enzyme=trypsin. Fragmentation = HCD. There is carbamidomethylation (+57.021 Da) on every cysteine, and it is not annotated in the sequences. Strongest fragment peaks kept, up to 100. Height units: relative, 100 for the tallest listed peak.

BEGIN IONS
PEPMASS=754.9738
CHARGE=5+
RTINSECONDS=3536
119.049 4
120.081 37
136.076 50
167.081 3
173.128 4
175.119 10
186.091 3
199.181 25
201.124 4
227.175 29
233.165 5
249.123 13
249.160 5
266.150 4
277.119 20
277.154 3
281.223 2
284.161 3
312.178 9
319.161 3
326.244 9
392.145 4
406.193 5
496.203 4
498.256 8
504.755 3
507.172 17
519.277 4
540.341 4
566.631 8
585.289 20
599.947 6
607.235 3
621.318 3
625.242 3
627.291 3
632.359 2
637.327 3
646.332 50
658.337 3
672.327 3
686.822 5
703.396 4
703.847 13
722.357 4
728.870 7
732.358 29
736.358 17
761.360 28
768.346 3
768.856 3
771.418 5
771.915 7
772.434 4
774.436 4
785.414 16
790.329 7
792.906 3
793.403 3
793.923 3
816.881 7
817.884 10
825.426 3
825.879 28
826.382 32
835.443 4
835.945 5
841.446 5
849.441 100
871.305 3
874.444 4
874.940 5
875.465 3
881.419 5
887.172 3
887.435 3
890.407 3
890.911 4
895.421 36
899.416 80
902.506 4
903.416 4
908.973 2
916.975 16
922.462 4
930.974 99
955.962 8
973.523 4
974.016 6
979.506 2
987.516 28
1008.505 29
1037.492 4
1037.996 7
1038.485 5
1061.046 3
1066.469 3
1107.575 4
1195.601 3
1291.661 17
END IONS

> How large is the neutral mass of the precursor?
It comes to 3769.833 Da, via (m/z − 1.00728) × 5.

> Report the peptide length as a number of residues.
31 residues.

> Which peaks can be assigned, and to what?
120.08 = imm. F, 136.08 = imm. Y, 175.12 = y1, 199.18 = a2, 227.18 = b2, 249.12 = internal FE-CO, 249.16 = internal YL-CO, 266.15 = internal PSV-H2O, 277.12 = internal FE, 277.15 = internal YL, 284.16 = internal PSV, 312.18 = y2, 326.24 = b3, 392.15 = internal FED, 498.26 = y3, 504.76 = y7++, 507.17 = internal FEDD, 540.34 = b5, 566.63 = b15+++, 585.29 = y4, 599.95 = y14+++, 637.33 = y10-H2O++, 646.33 = y10++, 703.85 = y11++, 728.87 = b13++, 732.36 = y5, 761.36 = y12++, 785.41 = b14++, 816.88 = y13-H2O++, 825.88 = y13++, 826.38 = y13++ 13C, 841.45 = b7, 849.44 = b15++, 890.41 = y14-H2O++, 890.91 = y14-H2O++ 13C, 895.42 = y6, 899.42 = y14++, 922.46 = b16-NH3++, 930.97 = b16++, 955.96 = y15++, 987.52 = b17++, 1008.51 = y7, 1037.49 = y16++, 1038.00 = y16++ 13C, 1061.05 = b18++, 1107.58 = y8, 1291.66 = y10

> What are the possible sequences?
1. ILVVDWDVHHGQGIQYLFEDDPSVLYFSWHR (99%)

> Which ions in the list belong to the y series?
y1, y2, y3, y4, y5, y6, y7, y8, y10, y11, y12, y13, y14, y15 and y16.